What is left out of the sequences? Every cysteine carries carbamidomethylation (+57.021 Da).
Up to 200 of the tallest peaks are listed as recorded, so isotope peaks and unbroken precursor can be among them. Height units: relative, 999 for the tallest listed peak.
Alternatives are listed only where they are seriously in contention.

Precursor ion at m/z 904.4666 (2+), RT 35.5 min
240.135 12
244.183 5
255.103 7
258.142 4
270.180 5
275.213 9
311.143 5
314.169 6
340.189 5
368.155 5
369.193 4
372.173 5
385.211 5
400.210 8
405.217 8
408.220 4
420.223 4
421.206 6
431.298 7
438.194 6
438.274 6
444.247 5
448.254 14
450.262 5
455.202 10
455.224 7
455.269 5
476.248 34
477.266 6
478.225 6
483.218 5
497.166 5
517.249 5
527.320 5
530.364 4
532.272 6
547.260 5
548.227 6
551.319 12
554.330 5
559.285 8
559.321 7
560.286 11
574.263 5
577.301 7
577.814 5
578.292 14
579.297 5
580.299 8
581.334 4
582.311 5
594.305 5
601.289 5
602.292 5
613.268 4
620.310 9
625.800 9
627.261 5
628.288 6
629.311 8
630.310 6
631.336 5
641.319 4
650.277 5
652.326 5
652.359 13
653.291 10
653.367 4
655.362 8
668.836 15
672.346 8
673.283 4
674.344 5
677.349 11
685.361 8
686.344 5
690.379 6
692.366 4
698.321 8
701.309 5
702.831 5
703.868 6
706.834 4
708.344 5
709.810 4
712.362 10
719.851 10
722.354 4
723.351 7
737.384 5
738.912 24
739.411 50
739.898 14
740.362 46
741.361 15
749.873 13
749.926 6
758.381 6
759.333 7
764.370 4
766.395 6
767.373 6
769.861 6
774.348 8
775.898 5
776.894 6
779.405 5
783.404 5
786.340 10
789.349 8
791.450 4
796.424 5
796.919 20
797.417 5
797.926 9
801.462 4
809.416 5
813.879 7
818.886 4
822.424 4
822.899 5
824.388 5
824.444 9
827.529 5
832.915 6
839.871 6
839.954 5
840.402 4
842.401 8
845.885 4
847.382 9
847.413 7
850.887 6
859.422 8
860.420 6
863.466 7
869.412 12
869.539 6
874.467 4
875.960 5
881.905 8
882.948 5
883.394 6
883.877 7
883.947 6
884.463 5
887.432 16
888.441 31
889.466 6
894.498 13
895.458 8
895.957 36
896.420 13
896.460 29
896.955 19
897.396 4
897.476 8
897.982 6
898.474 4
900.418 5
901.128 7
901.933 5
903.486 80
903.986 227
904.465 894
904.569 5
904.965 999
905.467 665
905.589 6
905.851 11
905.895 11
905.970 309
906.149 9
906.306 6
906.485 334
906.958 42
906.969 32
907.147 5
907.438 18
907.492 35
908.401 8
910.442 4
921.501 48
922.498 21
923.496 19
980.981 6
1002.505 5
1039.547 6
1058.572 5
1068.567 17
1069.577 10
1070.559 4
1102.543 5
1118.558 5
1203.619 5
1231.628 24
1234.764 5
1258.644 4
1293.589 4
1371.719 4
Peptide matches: {"KEFATYFPTATLQYK": "95%"}
PTMs: none; Monoisotopic mass: 1806.9192 Da; Matched intensity: 59%; Source protein: Small ribosomal subunit protein uS9 (rpsI, A0A444VUA6); Residues: 31-45
Interpreted peaks:
551.319 y4
652.359 y5
824.444 y7
921.501 y8
1068.567 y9
1231.628 y10
775.898 y13++
840.402 y14++
258.142 b2
405.217 b3
476.248 b4
577.301 b5
740.362 b6
887.432 b7
629.311 b11++
749.873 b13++
420.223 y3-H2O
421.206 y3-NH3
767.373 y13-NH3++
240.135 b2-H2O
559.285 b5-H2O
722.354 b6-H2O
869.412 b7-H2O
620.310 b11-H2O++
677.349 b12-NH3++
822.899 b14-NH3++
448.254 a4
712.362 a6
895.458 prec-H2O++
895.957 prec-NH3++
904.465 prec++
653.367 y5 M+1
741.361 b6 M+1
896.460 prec-NH3++ M+1
896.955 prec-NH3++ M+2
904.965 prec++ M+1
905.467 prec++ M+2
922.498 y8 M+1
923.496 y8 M+2
1069.577 y9 M+1

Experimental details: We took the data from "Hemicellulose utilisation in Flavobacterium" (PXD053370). Sample source (organism): Flavobacterium sp. F52. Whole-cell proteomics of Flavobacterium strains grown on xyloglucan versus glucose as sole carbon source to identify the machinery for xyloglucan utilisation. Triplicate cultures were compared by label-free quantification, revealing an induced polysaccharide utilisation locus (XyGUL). Conditions of this sample: material: whole cells; medium: minimal A medium with glucose. Digested with trypsin. Instrument: Orbitrap Fusion.